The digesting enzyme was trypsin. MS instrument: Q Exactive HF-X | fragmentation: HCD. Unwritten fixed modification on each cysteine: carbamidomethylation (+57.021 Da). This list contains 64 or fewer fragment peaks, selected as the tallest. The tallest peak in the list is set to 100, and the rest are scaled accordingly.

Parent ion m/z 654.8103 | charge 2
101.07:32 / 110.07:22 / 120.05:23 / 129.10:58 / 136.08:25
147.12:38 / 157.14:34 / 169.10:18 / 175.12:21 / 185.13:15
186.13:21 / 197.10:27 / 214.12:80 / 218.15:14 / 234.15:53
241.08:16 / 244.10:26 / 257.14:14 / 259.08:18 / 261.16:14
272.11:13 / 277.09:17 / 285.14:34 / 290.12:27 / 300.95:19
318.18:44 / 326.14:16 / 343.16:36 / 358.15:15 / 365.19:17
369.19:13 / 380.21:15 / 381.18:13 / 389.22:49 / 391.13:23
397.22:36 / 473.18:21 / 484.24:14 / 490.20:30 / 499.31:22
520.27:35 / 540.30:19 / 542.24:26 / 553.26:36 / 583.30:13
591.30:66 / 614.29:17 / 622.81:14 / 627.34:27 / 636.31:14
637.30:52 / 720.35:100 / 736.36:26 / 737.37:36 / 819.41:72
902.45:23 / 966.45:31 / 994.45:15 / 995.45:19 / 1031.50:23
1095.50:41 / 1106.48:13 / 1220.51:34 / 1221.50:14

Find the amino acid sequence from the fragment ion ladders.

The precursor's neutral mass is 1307.606 Da, given m/z 654.8103 and charge 2+.

y series, read from the C-terminus, starting from water plus a proton (19.018):
y1 147.12: +128.10 = K
y2 261.16: +114.04 = N
y3 318.18: +57.02 = G
y4 389.22: +71.04 = A
y5 520.27: +131.05 = M
y6 591.30: +71.03 = A
y7 720.35: +129.05 = E
y8 819.41: +99.06 = V
y9 966.45: +147.04 = M(+15.99)
y10 1095.50: +129.05 = E
From the final y ion to the whole peptide (MH+): 213.11 = a gap (could be G + R, or N + V, in either order)

b series, read from the N-terminus, starting from a proton (1.007):
b2 214.12: +213.11 = a gap (could be G + R, or N + V, in either order)
b3 343.16: +129.04 = E
b4 490.20: +147.04 = M(+15.99)

So far the sequence reads [213.11 Da]EM[Oxidation]VEAMAGNK, with masses in place of the unread parts.

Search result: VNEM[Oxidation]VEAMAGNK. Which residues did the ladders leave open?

VN weighs 213.111, for the gap of 213.11.
Total: 1307.585 Da calculated, 1307.606 Da from the precursor.

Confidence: secure, 99%
Matched peaks: 129.10: y1-H2O; 147.12: y1; 186.13: a2; 197.10: b2-NH3; 214.12: b2; 261.16: y2; 318.18: y3; 326.14: b3-NH3; 343.16: b3; 389.22: y4; 391.13: int(NEM[Oxidation]); 473.18: b4-NH3; 490.20: b4; 520.27: y5; 591.30: y6; 622.81: parent-CH4SO 2+; 720.35: y7; 819.41: y8; 902.45: y9-CH4SO; 966.45: y9; 1031.50: y10-CH4SO; 1095.50: y10